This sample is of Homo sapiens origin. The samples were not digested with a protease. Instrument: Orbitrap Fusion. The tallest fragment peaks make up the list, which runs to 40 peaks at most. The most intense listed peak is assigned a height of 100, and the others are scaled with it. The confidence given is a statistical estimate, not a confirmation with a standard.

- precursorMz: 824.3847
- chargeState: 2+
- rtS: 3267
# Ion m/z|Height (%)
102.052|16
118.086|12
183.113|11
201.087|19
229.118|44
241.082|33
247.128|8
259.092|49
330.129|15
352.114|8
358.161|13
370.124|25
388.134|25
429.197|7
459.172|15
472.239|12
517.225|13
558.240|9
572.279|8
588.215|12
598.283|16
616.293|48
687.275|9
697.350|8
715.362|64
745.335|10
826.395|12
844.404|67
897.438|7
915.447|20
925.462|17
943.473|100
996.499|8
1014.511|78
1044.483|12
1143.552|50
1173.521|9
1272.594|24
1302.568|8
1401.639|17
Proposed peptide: GSEDKVVEVAEEEEV (0.99)
Modified residues: none | Elemental formula: C68H110N16O31 | Theoretical neutral mass: 1646.7523 Da | Mass error: +1.6 ppm | Explained intensity: 86% | Cleavages seen: 10 of 14
Peak annotations: 943.473 -> b9 | 1014.511 -> b10 | 844.404 -> b8 | 715.362 -> b7 | 1143.552 -> b11 | 259.092 -> internal EE | 616.293 -> b6 | 229.118 -> y2-H2O | 241.082 -> internal EE-H2O | 370.124 -> internal EEE-H2O | 388.134 -> internal EEE | 1272.594 -> b12 | 201.087 -> internal AE | 925.462 -> b9-H2O | 1401.639 -> b13 | 598.283 -> b6-H2O | 330.129 -> internal AEE | 459.172 -> internal AEEE | 517.225 -> b5 | 358.161 -> y3-H2O | 118.086 -> y1 | 472.239 -> b9^2 | 826.395 -> b8-H2O | 247.128 -> y2 | 996.499 -> b10-H2O | 572.279 -> b11^2 | 697.350 -> b7-H2O | 429.197 -> internal EVAE